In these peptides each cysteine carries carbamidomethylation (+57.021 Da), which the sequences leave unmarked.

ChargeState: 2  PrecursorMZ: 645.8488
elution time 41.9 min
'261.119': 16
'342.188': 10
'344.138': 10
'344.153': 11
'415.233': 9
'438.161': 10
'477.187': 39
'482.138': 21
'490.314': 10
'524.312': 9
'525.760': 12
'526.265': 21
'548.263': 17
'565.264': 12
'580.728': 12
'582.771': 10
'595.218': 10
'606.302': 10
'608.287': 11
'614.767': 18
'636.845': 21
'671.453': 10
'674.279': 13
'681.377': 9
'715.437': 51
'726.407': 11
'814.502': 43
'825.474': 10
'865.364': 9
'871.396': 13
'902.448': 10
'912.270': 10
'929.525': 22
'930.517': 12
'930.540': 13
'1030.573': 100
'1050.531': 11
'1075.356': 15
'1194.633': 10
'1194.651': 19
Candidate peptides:
#1 PYTDVNIVTIR (prob. 99%)
Theoretical neutral mass: 1289.6980 Da
Mass error: -11.5 ppm
Observed mass: 1289.683 Da
Stretches of unproven order: P1-Y2, N6-V8, T9-R11
Marked peaks: 1030.573 [y(9)] | 715.437 [y(6)] | 814.502 [y(7)] | 477.187 [b(4)] | 929.525 [y(8)] | 636.845 [precursor-H2O++] | 261.119 [b(2)] | 344.153 [b(3)-H2O] | 902.448 [b(8)]

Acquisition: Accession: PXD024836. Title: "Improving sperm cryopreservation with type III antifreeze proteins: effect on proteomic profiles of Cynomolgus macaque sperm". The sample: organism: Macaca fascicularis; material: sperm. Peptides were generated by digestion with trypsin. Mass spectrometer used: timsTOF Pro.